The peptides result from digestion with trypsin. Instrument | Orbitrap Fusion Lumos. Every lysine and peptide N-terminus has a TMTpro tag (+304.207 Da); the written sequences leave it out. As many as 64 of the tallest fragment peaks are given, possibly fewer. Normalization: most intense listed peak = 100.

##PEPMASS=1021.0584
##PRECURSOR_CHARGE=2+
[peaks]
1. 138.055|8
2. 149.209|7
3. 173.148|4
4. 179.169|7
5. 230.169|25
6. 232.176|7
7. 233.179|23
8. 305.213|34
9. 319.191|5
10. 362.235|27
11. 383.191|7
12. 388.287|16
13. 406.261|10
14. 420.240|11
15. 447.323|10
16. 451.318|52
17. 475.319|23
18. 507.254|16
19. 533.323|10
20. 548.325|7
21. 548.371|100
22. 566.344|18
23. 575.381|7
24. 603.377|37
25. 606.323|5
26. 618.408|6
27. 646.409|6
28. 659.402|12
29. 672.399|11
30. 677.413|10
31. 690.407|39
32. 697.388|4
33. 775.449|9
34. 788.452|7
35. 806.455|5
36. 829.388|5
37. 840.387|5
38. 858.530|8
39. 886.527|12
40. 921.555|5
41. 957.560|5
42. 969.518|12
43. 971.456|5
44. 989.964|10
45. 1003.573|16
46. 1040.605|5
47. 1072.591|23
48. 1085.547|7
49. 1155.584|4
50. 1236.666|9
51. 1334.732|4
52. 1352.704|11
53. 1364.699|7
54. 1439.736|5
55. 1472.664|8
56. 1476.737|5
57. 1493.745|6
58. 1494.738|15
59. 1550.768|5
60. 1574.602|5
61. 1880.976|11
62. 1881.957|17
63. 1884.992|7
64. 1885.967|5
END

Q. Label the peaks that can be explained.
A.
451.318	y1+ +K
548.371	y2+ +P
677.413	y3+ +E
806.455	y4+ +E
969.518	y5+ +Y
1155.584	y7+ +AD
362.235	b1+ +G
475.319	b2+ +L
603.377	b3+ +Q
690.407	b4+ +S
886.527	b6+ +PV
957.560	b7+ +A
1072.591	b8+ +D
1364.699	b10+ +YE
1493.745	b11+ +E
659.402	y3-H2O+
788.452	y4-H2O+
672.399	b4-H2O+
447.323	a2+
575.381	a3+
858.530	a6+
383.191	PVAD internal
305.213	cleaved tag

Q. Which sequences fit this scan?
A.
1. GLQSPVADYEEPK: very strong, 99%

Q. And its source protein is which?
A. Low affinity immunoglobulin gamma Fc region receptor III-A (Fcgr4, A0A0B4J1G0), residues 227 to 239.

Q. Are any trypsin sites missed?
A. None present.

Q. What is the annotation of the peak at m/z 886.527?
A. That's b6+ at m/z 886.527, in other words the first 6 residues (GLQSPV), charge 1+.